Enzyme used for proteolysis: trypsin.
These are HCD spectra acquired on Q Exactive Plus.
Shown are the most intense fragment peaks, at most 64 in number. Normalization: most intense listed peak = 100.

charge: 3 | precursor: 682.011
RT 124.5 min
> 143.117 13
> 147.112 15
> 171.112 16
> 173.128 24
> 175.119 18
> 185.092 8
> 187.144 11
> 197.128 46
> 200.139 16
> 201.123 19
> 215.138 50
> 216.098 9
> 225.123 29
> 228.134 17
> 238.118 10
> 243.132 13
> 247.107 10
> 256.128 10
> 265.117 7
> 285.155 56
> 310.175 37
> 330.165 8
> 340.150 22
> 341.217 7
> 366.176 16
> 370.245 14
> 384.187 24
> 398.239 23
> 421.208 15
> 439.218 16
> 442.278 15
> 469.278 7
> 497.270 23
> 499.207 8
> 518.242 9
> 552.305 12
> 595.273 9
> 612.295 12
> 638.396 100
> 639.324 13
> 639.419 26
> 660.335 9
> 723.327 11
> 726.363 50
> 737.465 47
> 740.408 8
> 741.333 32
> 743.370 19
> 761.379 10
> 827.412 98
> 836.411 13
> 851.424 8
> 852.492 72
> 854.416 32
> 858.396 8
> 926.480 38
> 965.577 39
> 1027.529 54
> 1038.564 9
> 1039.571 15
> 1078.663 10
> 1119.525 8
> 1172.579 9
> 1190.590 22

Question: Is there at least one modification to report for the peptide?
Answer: No.

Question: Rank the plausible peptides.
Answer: {"EIDPGTQLYTVTSSLEYK": "99%"}

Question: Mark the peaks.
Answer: 147.112 [y1], 173.128 [int. TV-28], 201.123 [int. TV], 215.138 [a2], 225.123 [b2-18], 238.118 [int. PGT-18], 243.132 [b2], 247.107 [int. YT-18], 256.128 [int. PGT], 265.117 [int. YT], 310.175 [y2], 330.165 [a3], 340.150 [b3-18], 384.187 [int. PGTQ], 421.208 [y3-18], 439.218 [y3], 497.270 [int. PGTQL], 552.305 [y4], 595.273 [b6-18], 660.335 [int. PGTQLY], 723.327 [b7-18], 726.363 [y6], 741.333 [b7], 827.412 [y7], 836.411 [b8-18], 854.416 [b8], 926.480 [y8], 1027.529 [y9], 1172.579 [y10-18], 1190.590 [y10]

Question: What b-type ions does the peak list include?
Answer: b2, b7 and b8.